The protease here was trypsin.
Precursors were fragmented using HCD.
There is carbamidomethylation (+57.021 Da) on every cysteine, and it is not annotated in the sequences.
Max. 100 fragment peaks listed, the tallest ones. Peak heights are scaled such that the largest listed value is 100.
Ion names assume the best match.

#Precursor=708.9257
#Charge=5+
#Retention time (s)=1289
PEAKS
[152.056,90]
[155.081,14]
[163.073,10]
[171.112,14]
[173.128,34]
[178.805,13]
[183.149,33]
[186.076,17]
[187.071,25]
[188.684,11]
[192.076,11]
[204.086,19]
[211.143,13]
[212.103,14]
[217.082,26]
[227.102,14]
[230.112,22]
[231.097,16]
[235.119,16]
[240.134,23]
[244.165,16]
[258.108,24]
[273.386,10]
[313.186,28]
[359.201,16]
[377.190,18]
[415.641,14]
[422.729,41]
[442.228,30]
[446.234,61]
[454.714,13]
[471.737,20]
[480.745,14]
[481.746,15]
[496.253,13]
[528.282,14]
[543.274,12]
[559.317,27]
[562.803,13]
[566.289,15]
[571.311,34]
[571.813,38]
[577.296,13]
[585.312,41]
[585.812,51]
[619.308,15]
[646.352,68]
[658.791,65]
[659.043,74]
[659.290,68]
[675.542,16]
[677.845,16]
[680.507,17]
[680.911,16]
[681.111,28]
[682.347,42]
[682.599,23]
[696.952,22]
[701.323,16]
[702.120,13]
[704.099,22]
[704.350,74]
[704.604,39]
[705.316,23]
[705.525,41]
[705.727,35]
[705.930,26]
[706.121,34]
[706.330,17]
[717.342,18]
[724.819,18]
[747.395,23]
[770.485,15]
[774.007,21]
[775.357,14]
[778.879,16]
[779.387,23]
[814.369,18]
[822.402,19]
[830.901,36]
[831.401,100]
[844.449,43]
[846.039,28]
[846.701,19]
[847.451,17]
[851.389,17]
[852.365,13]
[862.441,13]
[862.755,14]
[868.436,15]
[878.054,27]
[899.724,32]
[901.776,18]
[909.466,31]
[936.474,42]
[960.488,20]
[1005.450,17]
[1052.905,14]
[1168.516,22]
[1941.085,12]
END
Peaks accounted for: y6+ 646.35, y4+ 446.23, y8+ 844.45, y8++ 422.73, prec-NH3^5 705.53, prec-NH3^5 iso1 705.73, b26+++ 899.72, y5+ 559.32, prec-NH3^5 iso2 705.93, b3+ 240.13, y7+ 747.40, prec-H2O^5 705.32, b4+ 377.19, y32^5 680.51, y3+ 359.20
Assignment: AAPHKAEGLEEADTGASGCHSHPEEQPTSISPSR
Conf.: weak
Lower-ranked matches: none
Observed mass: 3539.592 Da